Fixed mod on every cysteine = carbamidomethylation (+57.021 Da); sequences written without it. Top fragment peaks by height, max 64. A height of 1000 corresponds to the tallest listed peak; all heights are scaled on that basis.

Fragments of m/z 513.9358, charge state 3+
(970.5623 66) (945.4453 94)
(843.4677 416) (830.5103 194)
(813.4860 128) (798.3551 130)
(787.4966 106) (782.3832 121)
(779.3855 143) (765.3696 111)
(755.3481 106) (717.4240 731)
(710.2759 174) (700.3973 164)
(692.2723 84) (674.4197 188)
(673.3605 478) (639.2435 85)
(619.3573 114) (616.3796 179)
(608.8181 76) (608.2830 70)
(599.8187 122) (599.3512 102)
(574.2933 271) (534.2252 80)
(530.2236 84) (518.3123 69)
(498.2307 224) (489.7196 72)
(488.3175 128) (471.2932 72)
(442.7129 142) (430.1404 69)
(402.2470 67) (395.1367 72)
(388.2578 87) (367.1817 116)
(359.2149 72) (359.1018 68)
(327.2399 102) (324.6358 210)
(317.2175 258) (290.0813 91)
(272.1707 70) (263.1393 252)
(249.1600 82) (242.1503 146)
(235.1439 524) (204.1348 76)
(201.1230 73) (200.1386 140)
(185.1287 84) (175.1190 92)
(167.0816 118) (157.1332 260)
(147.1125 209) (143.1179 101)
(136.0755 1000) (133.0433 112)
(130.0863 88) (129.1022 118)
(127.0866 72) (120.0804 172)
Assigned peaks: 147.1125 [y1], 317.2175 [y3], 488.3175 [y4], 616.3796 [y5], 717.4240 [y6], 359.2149 [y6++], 830.5103 [y7], 263.1393 [b2], 639.2435 [b5], 710.2759 [b6], 129.1022 [y1-H2O], 130.0863 [y1-NH3], 471.2932 [y4-NH3], 599.3512 [y5-NH3], 700.3973 [y6-NH3], 813.4860 [y7-NH3], 970.5623 [y9-H2O], 692.2723 [b6-H2O], 235.1439 [a2], 157.1332 [int AL-CO], 185.1287 [int AL], 290.0813 [int EC], 133.0433 [imm C(cam)], 136.0755 [imm Y]
Leading candidate: YVECSALTQK[Carbamyl]GLK
Conf.: 90%
PTMs: carbamylation on K10
Theoretical neutral mass: 1538.7763 Da
Cleavages seen: 8 of 12
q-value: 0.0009
Observed mass: 1538.786 Da

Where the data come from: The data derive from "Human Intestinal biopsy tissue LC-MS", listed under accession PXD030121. The sample analysed here came from Homo sapiens. Proteomic analysis of colon biopsy tissue from ulcerative colitis patients, comparing responders and non-responders to infliximab, and severe versus mild disease without infliximab history. The aim is to identify candidate drug targets and predictors of non-response to infliximab. Experimental condition: material: colon biopsy tissue; clinical group: severe ulcerative colitis; treatment: none (no infliximab history). The peptides come from proteins digested with trypsin. Instrument and fragmentation method: Orbitrap Exploris 480, HCD.